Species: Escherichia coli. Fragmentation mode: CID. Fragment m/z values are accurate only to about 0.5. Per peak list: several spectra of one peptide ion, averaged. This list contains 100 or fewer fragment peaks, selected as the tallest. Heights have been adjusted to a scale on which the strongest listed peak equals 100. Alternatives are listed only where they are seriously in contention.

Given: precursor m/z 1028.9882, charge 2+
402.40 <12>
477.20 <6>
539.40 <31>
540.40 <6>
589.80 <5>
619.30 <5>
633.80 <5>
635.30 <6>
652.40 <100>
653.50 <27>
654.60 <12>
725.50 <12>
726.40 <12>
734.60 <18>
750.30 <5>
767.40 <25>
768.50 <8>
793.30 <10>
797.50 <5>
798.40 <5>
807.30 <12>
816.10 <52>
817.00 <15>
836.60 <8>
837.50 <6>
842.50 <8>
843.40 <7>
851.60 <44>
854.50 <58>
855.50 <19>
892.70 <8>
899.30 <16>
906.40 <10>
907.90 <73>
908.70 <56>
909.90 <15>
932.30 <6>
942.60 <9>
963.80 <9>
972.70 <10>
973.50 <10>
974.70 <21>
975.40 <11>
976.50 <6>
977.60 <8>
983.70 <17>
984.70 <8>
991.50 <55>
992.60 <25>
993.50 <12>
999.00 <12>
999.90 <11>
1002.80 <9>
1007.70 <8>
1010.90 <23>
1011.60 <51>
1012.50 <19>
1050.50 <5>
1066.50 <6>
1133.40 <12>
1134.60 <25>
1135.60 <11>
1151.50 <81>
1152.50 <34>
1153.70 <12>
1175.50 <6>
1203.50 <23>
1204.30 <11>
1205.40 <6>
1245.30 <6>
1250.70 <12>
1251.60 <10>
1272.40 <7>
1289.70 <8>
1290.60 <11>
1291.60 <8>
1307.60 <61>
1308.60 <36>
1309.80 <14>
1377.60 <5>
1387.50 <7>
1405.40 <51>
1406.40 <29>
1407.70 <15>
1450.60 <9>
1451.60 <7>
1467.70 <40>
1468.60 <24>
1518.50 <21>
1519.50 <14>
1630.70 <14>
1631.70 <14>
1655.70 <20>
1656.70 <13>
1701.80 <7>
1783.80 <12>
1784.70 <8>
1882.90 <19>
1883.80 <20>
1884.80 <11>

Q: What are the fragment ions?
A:
652.40,y5
1151.50,y9
907.90,y15++
1307.60,y11
854.50,y7
991.50,y8
816.10,y13++
851.60,y14++
1467.70,y12
1308.60,y11 13C
1152.50,y9 13C
539.40,y4
653.50,y5 13C
767.40,y6
992.60,y8 13C
1468.60,y12 13C
1203.50,b10
1883.80,b16 13C
1655.70,b14
855.50,y7 13C
1882.90,b16
734.60,y12++
1631.70,y13 13C
1630.70,y13
1656.70,b14 13C
725.50,y12-H2O++
1783.80,b15
807.30,b7
1250.70,y10
1204.30,b10 13C
1290.60,b11 or y11-NH3
906.40,b8
972.70,y16++
1251.60,y10 13C
1450.60,y12-NH3
842.50,y14-H2O++
1289.70,y11-H2O
768.50,y6 13C
1784.70,b15 13C
1451.60,y12-NH3 13C
1272.40,b11-H2O
1701.80,y14
1387.50,b12-H2O
1066.50,b9
540.40,y4 13C
1175.50,a10
635.30,y5-NH3
750.30,b6
1377.60,a12

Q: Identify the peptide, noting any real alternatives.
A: IEIAYC[Carbamidomethyl]GVC[Carbamidomethyl]HSDLHQVR, probability 0.99

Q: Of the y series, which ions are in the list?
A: y4, y5, y6, y7, y8, y9, y10, y11, y12, y13, y14, y15 and y16.

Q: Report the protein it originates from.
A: Aldehyde reductase YahK (yahK, P75691), residues 32 to 48.